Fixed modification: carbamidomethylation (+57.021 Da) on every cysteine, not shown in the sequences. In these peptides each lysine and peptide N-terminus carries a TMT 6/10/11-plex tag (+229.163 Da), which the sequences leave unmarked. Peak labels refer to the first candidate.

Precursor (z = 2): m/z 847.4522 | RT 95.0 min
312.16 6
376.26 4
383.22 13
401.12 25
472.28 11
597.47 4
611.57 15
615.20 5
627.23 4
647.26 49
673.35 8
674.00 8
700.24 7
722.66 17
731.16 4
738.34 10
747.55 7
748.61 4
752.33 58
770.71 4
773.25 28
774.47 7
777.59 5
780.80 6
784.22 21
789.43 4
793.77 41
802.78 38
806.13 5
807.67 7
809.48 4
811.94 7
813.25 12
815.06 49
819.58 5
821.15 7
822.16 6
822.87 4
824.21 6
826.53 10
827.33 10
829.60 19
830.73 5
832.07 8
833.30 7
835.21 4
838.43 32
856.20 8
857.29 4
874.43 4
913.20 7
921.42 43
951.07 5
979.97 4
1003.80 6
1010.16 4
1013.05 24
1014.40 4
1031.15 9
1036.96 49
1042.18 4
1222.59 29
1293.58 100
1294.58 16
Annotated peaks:
401.12,y4
472.28,y5
773.25,y8
627.23,b3
921.42,b5
1222.59,b8
1293.58,b9
647.26,b9++
752.33,b11++
802.78,b12++
383.22,y4-H2O
838.43,parent-H2O++
1294.58,b9 isotope
Rank 1: LHFFM[Oxidation]PGFAPLTA
P(correct): 0.99
PTMs: oxidation on M5 | Elemental formula: C80[13C]4H121N16[15N]O18S | Theoretical neutral mass: 1692.8901 Da | Mass error: -0.1 ppm | Matched intensity: 47% | Cleavages seen: 6 of 12 | Specificity: one end was not made by the enzyme | Order taken from the database: L1-F3, F4-M5, P6-F8, P10-L11

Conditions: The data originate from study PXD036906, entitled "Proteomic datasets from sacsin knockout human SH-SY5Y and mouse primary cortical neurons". Sample source (organism): Mus musculus. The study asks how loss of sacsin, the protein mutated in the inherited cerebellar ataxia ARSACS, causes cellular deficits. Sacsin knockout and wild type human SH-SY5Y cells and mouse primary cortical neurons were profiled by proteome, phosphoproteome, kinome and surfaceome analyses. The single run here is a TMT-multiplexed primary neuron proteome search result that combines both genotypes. The peptides result from digestion with trypsin. Fragmentation used: CID. Expect fragment mass errors of up to 0.5 m/z.